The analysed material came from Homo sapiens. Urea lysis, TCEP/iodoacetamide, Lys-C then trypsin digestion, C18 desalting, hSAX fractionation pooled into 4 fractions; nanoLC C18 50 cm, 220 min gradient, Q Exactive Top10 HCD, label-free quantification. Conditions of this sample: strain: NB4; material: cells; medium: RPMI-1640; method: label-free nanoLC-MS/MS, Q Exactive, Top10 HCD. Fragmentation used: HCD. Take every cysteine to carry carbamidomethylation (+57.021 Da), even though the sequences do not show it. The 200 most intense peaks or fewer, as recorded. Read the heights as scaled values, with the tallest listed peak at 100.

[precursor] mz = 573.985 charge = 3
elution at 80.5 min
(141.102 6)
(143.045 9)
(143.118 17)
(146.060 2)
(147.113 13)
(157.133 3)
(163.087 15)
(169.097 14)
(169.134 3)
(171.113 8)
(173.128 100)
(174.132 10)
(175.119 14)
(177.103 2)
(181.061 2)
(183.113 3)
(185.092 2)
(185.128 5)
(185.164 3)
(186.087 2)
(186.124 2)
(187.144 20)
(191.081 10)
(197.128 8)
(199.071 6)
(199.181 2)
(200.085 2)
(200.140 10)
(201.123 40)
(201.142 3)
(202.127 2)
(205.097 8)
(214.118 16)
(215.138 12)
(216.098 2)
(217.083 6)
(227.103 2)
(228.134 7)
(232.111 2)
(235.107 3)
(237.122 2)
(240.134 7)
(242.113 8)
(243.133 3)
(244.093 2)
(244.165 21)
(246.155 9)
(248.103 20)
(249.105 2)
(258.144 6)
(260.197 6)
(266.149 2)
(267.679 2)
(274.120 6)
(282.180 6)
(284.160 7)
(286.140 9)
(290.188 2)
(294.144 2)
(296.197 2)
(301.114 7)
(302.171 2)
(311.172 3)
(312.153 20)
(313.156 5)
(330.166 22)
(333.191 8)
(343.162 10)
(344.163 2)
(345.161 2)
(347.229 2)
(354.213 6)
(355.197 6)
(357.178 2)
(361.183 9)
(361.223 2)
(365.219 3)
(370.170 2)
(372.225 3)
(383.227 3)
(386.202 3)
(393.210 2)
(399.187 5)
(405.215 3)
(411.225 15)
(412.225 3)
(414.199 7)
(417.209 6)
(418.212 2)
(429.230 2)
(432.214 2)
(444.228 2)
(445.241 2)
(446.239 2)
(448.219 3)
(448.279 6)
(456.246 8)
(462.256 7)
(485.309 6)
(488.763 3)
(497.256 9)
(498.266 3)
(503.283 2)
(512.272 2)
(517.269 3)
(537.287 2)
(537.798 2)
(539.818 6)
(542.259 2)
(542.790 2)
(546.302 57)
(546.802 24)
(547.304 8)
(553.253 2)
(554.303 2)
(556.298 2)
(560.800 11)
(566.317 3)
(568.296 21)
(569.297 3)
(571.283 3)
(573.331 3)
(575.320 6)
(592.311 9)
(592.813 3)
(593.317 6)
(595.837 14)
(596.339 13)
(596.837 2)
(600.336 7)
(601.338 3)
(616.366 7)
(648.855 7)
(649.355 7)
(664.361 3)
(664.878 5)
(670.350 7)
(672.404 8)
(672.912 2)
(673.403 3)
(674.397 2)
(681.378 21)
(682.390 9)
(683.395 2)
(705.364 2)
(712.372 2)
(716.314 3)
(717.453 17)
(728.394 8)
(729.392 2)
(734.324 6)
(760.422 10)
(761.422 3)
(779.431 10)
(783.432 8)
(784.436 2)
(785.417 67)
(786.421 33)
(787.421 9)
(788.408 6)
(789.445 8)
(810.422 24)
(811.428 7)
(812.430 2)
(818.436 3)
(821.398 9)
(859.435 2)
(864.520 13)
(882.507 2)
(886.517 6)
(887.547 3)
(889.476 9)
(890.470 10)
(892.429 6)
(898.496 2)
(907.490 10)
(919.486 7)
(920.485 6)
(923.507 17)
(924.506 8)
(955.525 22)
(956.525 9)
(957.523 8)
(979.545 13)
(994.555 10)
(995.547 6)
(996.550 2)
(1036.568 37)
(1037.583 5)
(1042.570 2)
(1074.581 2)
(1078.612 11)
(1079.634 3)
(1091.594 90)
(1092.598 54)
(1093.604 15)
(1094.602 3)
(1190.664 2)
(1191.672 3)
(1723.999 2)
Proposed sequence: SIQ[Deamidated]SIVPALEIANAHR
Reliability: confident
Elemental formula: C75H126N22O24
Calculated monoisotopic mass: 1718.9315 Da
Species: Homo sapiens
Neutral mass: 1718.933 Da
Ions assigned: 173.128 is a2; 174.132 is a2 13C; 175.119 is y1; 183.113 is b2-18; 201.123 is b2; 202.127 is b2 13C; 282.180 is PAL internal; 302.171 is a3; 312.153 is b3-18; 313.156 is b3-18 13C; 330.166 is b3; 399.187 is b4-18; 411.225 is PALE internal; 412.225 is PALE internal 13C; 462.256 is y8(2+); 497.256 is y4; 512.272 is b5-18; 546.302 is y10(2+); 546.802 is y10(2+) 13C; 547.304 is y10(2+) 13C2; 568.296 is y5; 569.297 is y5 13C; 595.837 is y11(2+); 596.339 is y11(2+) 13C; 596.837 is y11(2+) 13C2; 681.378 is y6; 760.422 is y14(2+); 779.431 is b8-18; 810.422 is y7; 811.428 is y7 13C; 812.430 is y7 13C2; 923.507 is y8; 924.506 is y8 13C; 1074.581 is y10-17; 1091.594 is y10; 1092.598 is y10 13C; 1093.604 is y10 13C2; 1094.602 is y10 13C3; 1190.664 is y11; 1191.672 is y11 13C